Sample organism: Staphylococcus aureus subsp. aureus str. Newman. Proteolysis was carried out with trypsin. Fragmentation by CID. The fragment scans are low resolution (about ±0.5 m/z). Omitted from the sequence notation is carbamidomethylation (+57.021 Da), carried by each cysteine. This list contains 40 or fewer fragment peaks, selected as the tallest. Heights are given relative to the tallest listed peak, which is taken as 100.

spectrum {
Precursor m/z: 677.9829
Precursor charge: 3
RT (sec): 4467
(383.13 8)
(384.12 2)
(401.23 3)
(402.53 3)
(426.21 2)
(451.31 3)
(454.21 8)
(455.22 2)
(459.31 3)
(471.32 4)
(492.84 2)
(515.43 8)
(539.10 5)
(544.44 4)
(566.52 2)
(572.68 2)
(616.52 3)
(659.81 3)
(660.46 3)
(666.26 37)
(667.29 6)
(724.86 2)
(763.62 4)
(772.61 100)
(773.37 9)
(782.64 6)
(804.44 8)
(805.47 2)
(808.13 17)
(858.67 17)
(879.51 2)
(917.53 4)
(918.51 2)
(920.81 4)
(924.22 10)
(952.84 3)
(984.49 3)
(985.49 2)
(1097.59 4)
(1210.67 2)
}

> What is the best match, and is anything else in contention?
QGMTAPQCAGIIHTDFER [very high, 99%]

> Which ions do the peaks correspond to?
* 401.23 = b(4)-17
* 451.31 = y(3)
* 459.31 = y(7)(2+)
* 471.32 = b(5)-18
* 492.84 = b(10)-18(2+)
* 544.44 = y(9)(2+)
* 616.52 = y(16)(3+)
* 659.81 = y(11)(2+)
* 772.61 = y(13)(2+)
* 804.44 = y(6)
* 805.47 = y(6) M+1
* 808.13 = y(14)(2+)
* 858.67 = y(15)(2+)
* 917.53 = y(7)
* 918.51 = y(7) M+1
* 924.22 = y(16)(2+)
* 952.84 = y(17)(2+)
* 984.49 = b(10)-18
* 1097.59 = b(11)-18

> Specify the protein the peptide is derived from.
Ribosome-binding ATPase YchF (ychF, A0A0H3K6X1), residues 299 to 316.

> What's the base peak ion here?
m/z: 772.61 | Ion: y(13)(2+) | Description: the last 13 residues (PQCAGIIHTDFER), charge 2+

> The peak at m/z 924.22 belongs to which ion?
The signal at m/z 924.22 is annotated y(16)(2+): the last 16 residues (MTAPQCAGIIHTDFER), charge 2+.